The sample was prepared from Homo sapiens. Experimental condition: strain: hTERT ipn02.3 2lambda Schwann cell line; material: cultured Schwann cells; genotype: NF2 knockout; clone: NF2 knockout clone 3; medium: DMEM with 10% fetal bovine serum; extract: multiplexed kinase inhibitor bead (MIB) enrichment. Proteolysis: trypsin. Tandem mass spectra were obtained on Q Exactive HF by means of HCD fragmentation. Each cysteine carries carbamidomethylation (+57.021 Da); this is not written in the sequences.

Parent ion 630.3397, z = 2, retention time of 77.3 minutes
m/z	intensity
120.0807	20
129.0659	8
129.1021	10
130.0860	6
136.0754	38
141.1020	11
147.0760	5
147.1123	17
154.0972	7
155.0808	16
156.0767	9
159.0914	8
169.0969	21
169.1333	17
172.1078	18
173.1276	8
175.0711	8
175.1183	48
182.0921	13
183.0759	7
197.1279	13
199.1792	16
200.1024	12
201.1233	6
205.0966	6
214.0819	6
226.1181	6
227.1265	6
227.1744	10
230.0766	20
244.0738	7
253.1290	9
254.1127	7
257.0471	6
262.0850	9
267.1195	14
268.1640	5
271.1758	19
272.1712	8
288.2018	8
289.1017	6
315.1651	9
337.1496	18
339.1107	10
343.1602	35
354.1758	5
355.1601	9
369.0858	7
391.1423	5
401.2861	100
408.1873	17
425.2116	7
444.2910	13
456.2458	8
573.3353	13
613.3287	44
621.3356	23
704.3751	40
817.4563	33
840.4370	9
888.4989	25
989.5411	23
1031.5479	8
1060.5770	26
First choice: QAATAIMEAVVR (99%)
Molecular formula: C53H94N16O17S
Theoretical neutral mass: 1258.6704 Da
Matched intensity: 35%
Cleavages seen: 8 of 11
Protein: Exportin-4 (XPO4, Q9C0E2)
Location: 69-80
Taxon: Homo sapiens
Measured neutral mass: 1258.665 Da
Specificity: one end was not made by the enzyme
Explained peaks:
175.1183: y1
444.2910: y4
573.3353: y5
704.3751: y6
817.4563: y7
888.4989: y8
989.5411: y9
1060.5770: y10
200.1024: b2
182.0921: b2-H2O
183.0759: b2-NH3
253.1290: b3-H2O
254.1127: b3-NH3
354.1758: b4-H2O
355.1601: b4-NH3
425.2116: b5-H2O
172.1078: a2
621.3356: precursor-H2O^2+
315.1651: internal AATA